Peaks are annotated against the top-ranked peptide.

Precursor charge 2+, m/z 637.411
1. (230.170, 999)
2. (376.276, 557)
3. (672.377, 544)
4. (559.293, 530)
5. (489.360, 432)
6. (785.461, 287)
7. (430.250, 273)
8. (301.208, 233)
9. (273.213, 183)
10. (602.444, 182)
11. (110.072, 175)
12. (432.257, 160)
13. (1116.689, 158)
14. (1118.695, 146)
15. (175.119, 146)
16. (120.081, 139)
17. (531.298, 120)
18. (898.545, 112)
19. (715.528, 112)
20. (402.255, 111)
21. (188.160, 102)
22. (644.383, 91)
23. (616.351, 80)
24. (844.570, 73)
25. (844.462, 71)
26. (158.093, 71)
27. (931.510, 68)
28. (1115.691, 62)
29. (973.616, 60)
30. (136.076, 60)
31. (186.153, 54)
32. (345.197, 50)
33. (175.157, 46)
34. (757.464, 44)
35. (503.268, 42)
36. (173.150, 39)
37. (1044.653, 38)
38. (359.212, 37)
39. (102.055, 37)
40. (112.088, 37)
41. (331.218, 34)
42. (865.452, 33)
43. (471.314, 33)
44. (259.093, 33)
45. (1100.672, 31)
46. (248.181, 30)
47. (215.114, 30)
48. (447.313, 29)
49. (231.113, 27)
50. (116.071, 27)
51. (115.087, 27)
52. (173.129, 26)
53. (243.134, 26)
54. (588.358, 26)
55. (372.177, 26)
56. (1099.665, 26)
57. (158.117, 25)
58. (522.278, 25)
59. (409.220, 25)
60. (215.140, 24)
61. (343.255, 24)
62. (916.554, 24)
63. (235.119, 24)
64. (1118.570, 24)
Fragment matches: 376.276 y1 +K[+229.1629] | 489.360 y2 +L | 602.444 y3 +I | 715.528 y4 +L | 844.570 y5 +E | 973.616 y6 +E | 301.208 b1 +[+229.1629]-A | 430.250 b2 +E | 559.293 b3 +E | 672.377 b4 +L | 785.461 b5 +I | 898.545 b6 +L | 273.213 a1 | 402.255 a2 | 531.298 a3 | 644.383 a4 | 757.464 a5 | 215.140 internal EL-CO | 243.134 internal EL | 259.093 internal EE | 372.177 internal EEL | 102.055 E immonium | 230.170 tag ion
Candidate: [+229.1629]-AEELILK[+229.1629] 50%; alternatively [+229.1629]-AEELLLK[+229.1629] 50%
I/L variants: identical fragment masses.

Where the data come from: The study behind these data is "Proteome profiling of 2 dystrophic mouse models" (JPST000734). In terms of species, the sample is from Mus musculus. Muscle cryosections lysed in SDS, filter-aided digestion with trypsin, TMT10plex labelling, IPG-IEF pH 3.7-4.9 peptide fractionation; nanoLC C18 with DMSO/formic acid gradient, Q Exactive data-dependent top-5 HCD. Sample details: strain: C57BL/6 background; material: tibialis anterior muscle; health: mixed: healthy and Duchenne muscular dystrophy models; time: 80 weeks of age; multiplexed genotypes: wild type, mdx, mdx52 (3 mice each); fraction: IEF fraction 47. Digestion was done with trypsin. Measured on Q Exactive (HCD).